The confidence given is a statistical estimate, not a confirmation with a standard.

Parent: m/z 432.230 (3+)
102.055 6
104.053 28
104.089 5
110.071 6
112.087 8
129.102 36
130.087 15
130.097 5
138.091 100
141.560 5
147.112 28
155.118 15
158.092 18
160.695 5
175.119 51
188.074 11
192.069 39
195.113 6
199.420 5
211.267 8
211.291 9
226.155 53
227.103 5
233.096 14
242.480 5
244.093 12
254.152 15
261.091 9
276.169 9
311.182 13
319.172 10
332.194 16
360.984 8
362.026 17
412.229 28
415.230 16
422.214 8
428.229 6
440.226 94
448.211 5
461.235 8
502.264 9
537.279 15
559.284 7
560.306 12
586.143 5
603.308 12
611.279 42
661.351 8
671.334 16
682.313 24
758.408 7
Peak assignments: 102.055 is imm. E, 112.087 is imm. R-NH3, 129.102 is y1-H2O, 130.087 is y1-NH3, 147.112 is y1, 311.182 is b3, 332.194 is y3, 412.229 is a4, 422.214 is b4-H2O, 428.229 is y8++, 440.226 is b4, 461.235 is y4, 537.279 is b5, 560.306 is y5, 661.351 is y6, 758.408 is y7
Top hit: RPGEPPTVENAK (confident)
Calculated monoisotopic mass: 1293.6677 Da
Protein match: DNA-directed RNA polymerase subunit beta (rpoB, P37870)
Taxon: Bacillus subtilis
Cleavage: one end was not made by the enzyme

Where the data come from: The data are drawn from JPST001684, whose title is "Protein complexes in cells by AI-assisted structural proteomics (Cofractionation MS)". The sample is from Bacillus subtilis subsp. subtilis str. 168. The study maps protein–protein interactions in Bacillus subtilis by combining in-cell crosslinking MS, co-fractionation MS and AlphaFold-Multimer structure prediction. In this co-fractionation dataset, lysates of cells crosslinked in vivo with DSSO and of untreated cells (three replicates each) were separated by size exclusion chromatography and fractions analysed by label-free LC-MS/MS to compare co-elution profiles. Sample conditions: strain: 168. Digest: trypsin. Instrument for these spectra: Q Exactive.